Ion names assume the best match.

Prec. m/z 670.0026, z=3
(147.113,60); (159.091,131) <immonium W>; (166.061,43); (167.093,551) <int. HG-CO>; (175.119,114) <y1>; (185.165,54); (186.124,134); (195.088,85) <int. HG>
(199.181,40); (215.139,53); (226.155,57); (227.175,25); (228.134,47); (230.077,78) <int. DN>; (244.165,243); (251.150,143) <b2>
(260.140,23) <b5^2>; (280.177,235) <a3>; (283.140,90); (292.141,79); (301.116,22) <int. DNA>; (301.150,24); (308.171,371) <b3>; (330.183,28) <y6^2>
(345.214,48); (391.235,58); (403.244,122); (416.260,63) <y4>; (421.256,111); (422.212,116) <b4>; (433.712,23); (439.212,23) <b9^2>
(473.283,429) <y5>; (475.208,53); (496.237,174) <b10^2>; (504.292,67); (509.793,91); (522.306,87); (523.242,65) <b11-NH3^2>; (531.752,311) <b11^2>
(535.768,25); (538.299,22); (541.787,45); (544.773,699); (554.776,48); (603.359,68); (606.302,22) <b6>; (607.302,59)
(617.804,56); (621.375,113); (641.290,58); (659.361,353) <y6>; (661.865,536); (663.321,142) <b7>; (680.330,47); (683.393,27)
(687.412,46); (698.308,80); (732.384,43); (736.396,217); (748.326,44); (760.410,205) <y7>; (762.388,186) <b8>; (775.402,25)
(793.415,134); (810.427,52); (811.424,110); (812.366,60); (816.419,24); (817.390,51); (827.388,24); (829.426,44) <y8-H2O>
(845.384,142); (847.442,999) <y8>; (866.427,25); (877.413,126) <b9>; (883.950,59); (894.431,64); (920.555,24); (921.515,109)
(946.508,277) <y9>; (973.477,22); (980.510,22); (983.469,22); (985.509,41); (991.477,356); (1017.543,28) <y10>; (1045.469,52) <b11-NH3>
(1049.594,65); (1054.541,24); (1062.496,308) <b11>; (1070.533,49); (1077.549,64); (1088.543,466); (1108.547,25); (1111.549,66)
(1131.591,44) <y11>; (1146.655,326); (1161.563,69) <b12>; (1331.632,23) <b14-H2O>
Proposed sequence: IHGNPSGVDNAVSTWGGALR (prob. 0.99)
Mods: none | Intensity explained: 48% | Source protein: Mevalonate kinase (MVK, Q03426) | Residues: 196-215 | Taxon: Homo sapiens | Observed mass: 2006.986 Da | Order not fixed by the main ion series: I1-H2, G17-L19

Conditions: Species sampled: Homo sapiens. Experimental condition: run type: fraction series; strain: Hep3B; material: cells; health: hepatocellular carcinoma; method: Q Exactive, data-dependent LC-MS/MS; fraction: fraction 10. Fragmented using HCD.